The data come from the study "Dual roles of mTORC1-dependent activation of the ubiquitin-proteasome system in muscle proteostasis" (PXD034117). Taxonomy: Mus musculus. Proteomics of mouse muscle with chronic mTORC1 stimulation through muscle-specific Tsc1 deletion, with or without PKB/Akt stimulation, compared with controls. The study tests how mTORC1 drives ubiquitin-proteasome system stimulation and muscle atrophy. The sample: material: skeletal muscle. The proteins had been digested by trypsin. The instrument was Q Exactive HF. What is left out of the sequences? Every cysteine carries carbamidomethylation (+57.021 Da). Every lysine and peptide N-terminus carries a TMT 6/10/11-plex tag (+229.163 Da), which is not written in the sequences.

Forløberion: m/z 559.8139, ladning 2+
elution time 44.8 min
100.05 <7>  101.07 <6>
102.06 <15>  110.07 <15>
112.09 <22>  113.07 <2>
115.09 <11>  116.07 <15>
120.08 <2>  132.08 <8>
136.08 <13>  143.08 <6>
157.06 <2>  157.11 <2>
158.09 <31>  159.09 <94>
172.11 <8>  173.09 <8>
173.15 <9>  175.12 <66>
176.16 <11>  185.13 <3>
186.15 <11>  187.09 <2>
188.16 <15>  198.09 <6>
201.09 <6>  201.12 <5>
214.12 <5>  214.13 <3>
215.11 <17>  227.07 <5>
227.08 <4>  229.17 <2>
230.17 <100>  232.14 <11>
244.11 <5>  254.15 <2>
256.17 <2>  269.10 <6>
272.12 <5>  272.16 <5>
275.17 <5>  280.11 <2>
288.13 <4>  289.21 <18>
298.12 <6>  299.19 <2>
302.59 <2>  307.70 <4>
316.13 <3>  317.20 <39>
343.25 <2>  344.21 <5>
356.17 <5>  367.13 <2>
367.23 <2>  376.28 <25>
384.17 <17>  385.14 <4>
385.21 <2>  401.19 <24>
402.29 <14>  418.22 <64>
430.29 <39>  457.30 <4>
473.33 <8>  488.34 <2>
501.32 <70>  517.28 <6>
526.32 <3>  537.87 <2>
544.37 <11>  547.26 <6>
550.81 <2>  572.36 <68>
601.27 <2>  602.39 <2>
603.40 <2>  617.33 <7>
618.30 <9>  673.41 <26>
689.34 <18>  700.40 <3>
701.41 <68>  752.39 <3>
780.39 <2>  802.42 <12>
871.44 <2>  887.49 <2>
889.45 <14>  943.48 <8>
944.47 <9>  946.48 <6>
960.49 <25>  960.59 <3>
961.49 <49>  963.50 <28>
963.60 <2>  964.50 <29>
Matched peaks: [(102.06, "imm E"), (112.09, "imm R-NH3"), (115.09, "int(AA-CO)"), (143.08, "int(AA)"), (157.11, "y1-H2O+"), (158.09, "y1-NH3+"), (159.09, "imm W"), (173.09, "int(AE-CO)"), (175.12, "y1+"), (185.13, "int(LA)"), (201.09, "int(AE)"), (215.11, "y2-NH3+"), (230.17, "whole tag"), (232.14, "y2+"), (244.11, "int(WG)"), (256.17, "int(LAA)"), (272.12, "int(AAE)"), (288.13, "int(EW-CO)"), (289.21, "a1+"), (298.12, "int(EW-H2O)"), (316.13, "int(EW)"), (317.20, "b1+"), (385.21, "int(LAAE)"), (401.19, "y3-NH3+"), (402.29, "a2+"), (418.22, "y3+"), (430.29, "b2+"), (473.33, "a3+"), (501.32, "b3+"), (544.37, "a4+"), (547.26, "y4+"), (550.81, "precursor-H2O++"), (572.36, "b4+"), (601.27, "y5-NH3+"), (618.30, "y5+"), (673.41, "a5+"), (689.34, "y6+"), (701.41, "b5+"), (802.42, "y7+"), (887.49, "b6+")]
Proposed peptides:
1) SLAAEWGR [firm]
Chemical formula: C47[13C]4H80N13[15N]O14 | Theoretical neutral mass: 1117.6083 Da | Share of listed intensity explained: 67% | Protein match: 2,4-dienoyl-CoA reductase [(3E)-enoyl-CoA-producing], mitochondrial (Decr1, Q9CQ62) | Protein positions: 223-230